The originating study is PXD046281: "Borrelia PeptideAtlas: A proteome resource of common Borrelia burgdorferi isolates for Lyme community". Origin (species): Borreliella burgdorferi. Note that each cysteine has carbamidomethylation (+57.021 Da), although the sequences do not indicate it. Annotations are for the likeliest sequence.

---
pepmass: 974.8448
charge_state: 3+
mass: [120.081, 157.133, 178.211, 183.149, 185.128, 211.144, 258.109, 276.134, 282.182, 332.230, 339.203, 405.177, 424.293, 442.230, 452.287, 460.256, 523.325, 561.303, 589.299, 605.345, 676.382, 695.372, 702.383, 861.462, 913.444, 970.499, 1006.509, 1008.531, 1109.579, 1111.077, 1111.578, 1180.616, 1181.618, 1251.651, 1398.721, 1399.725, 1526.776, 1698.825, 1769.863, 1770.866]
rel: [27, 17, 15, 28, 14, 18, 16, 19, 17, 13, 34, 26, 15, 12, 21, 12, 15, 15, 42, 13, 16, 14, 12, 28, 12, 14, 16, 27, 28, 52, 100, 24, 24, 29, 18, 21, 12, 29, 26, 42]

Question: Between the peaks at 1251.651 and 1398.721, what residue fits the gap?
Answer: It works out to 147.070, which fits phenylalanine (F) (residue mass 147.068).

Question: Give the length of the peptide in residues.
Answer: The peptide has 29 residues.

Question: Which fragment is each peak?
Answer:
- y3, 332.230
- y5, 605.345
- y6, 676.382
- y8, 861.462
- y9, 1008.531
- y10, 1109.579
- y11, 1180.616
- y12, 1251.651
- y13, 1398.721
- y14, 1526.776
- y16, 1698.825
- y17, 1769.863
- y22 2+, 1111.077
- b2, 185.128
- b5, 460.256
- b6, 589.299
- b7, 702.383
- a2, 157.133
- a6, 561.303
- IP-CO internal, 183.149
- IP internal, 211.144
- GAE internal, 258.109
- QF internal, 276.134
- PIA internal, 282.182
- PIAG internal, 339.203
- FGAE internal, 405.177
- PIAGI internal, 452.287
- PIAGIA internal, 523.325
- imm. F, 120.081
- y22 2+ isotope, 1111.578
- y11 isotope, 1181.618
- y13 isotope, 1399.725
- y17 isotope, 1770.866

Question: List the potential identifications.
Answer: ALFGAEIPIAGIAGDQFAATFGQACLKKG, 0.99